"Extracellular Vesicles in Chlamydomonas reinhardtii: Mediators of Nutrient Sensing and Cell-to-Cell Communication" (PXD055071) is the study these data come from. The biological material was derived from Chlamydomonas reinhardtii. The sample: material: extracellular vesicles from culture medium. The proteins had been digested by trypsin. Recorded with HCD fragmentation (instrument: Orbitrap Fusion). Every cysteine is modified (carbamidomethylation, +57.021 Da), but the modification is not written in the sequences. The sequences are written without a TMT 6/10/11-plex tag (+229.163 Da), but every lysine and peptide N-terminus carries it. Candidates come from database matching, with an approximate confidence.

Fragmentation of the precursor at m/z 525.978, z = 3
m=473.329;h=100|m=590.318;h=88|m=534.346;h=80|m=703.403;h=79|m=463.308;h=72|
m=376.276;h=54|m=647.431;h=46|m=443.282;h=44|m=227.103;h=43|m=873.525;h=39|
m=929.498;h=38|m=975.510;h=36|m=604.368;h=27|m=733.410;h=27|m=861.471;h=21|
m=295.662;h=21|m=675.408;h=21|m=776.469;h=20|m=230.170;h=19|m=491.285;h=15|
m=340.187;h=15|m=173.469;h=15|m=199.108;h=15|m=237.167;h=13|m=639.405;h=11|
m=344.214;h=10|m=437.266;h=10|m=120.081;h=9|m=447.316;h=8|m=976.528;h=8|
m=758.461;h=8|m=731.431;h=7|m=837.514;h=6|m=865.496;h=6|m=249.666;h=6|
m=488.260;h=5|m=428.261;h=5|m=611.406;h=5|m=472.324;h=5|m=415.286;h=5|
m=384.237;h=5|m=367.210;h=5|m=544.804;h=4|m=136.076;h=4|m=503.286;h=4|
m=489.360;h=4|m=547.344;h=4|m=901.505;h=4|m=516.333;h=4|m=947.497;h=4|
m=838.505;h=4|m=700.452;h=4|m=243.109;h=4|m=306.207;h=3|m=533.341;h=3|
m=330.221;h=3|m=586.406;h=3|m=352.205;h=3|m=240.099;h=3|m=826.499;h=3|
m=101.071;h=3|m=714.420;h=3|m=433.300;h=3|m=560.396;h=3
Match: NVM(+15.99)IPELASK
Assignment confidence: 99%
Modified residues: oxidation on M3
Molecular formula: C64[13C]8H124N14[15N]2O20S
Theoretical neutral mass: 1574.9108 Da
Share of listed intensity explained: 64%
Bonds covered: 9 of 9
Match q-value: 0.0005
Protein match: Chitinase (CHLRE_10g458350v5, A0A2K3DBP7)
Protein's organism: Chlamydomonas reinhardtii
Matched peaks:
- y1, 376.276
- y2, 463.308
- y3, 534.346
- y4, 647.431
- y5, 776.469
- y6, 873.525
- y6(2+), 437.266
- b1, 344.214
- b2, 443.282
- b3, 590.318
- b4, 703.403
- b6, 929.498
- y3-H2O, 516.333
- y5-H2O, 758.461
- y6-H2O(2+), 428.261
- b4-CH4SO, 639.405
- b6-CH4SO, 865.496
- a2, 415.286
- a4, 675.408
- a6, 901.505
- int. PE-CO, 199.108
- int. PE, 227.103
- int. IPE, 340.187
- whole tag, 230.170